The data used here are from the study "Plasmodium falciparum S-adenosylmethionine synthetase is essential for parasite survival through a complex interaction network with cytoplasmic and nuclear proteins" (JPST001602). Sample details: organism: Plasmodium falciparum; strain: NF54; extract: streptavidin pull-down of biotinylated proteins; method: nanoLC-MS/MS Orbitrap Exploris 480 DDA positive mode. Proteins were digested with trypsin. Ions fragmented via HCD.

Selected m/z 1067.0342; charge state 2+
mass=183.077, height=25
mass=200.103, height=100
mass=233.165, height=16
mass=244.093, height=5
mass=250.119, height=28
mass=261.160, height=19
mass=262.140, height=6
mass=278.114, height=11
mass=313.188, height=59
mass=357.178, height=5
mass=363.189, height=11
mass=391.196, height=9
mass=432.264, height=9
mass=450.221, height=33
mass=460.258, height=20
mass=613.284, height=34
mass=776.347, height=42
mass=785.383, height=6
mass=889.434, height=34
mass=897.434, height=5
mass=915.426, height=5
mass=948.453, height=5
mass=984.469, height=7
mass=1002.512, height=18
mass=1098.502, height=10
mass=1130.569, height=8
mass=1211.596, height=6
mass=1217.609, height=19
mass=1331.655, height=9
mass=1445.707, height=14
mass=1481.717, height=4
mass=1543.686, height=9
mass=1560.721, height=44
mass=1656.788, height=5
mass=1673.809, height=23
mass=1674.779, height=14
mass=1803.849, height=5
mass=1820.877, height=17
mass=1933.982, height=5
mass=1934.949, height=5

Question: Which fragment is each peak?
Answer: 262.140 -> y2+ +DK, 363.189 -> y3+ +T, 450.221 -> y4+ +S, 613.284 -> y5+ +Y, 776.347 -> y6+ +Y, 889.434 -> y7+ +L, 1002.512 -> y8+ +I, 1130.569 -> y9+ +Q, 1217.609 -> y10+ +S, 1331.655 -> y11+ +N, 1445.707 -> y12+ +N, 1560.721 -> y13+ +D, 1673.809 -> y14+ +I, 1820.877 -> y15+ +F, 200.103 -> b2+ +AQ, 313.188 -> b3+ +I, 460.258 -> b4+ +F, 1543.686 -> y13-NH3+, 1656.788 -> y14-NH3+, 1803.849 -> y15-NH3+, 183.077 -> b2-NH3+, 785.383 -> b7-NH3+, 432.264 -> a4+, 233.165 -> int IF-CO, 261.160 -> int IF

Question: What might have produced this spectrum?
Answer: AQIFIDNNSQILYYSTDK, 99%